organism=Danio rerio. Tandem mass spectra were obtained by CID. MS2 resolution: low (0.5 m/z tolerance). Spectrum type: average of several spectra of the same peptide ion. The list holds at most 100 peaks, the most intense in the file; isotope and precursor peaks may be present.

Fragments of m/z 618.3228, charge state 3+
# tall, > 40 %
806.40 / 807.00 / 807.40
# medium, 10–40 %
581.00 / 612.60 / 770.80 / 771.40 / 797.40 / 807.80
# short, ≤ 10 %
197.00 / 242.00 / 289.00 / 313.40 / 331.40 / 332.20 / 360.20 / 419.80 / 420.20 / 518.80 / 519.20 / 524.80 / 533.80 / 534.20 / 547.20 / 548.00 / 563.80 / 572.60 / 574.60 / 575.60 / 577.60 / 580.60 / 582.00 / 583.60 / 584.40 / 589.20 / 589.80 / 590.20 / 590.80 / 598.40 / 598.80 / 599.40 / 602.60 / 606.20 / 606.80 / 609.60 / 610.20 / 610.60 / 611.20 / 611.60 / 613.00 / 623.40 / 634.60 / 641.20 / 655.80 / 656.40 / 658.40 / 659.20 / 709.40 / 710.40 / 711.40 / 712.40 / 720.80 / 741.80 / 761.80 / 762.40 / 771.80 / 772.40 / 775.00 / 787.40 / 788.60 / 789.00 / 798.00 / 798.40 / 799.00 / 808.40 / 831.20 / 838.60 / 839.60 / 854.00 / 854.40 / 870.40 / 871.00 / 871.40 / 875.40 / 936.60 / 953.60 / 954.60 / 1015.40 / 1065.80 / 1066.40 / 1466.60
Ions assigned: 547.20 [y5], 710.40 [y6 +Y], 838.60 [y7 +K], 953.60 [y8 +D], 533.80 [y9 2+ +L], 598.40 [y10 2+ +E], 655.80 [y11 2+ +D], 770.80 [y13 2+ +TE], 806.40 [y14 2+ +A], 870.40 [y15 2+ +K], 581.00 [y15 3+], 658.40 [b6], 787.40 [b7 +E], 1015.40 [b9 +LD], 854.00 [b15 2+], 589.20 [y10-H2O 2+], 797.40 [b14 2+ or y14-H2O 2+], 612.60 [precursor-H2O 3+], 711.40 [y6 13C], 839.60 [y7 13C]
Call: LKATEDELDKYSEALK (confidence 0.99)
Modified residues: none | Formula: C81H133N19O30 | Theoretical neutral mass: 1851.9466 Da | Matched intensity: 38% | Backbone bonds with an ion: 11 of 15 | From protein: Tropomyosin alpha-1 chain (tpma, P13104) | Residues: 50-65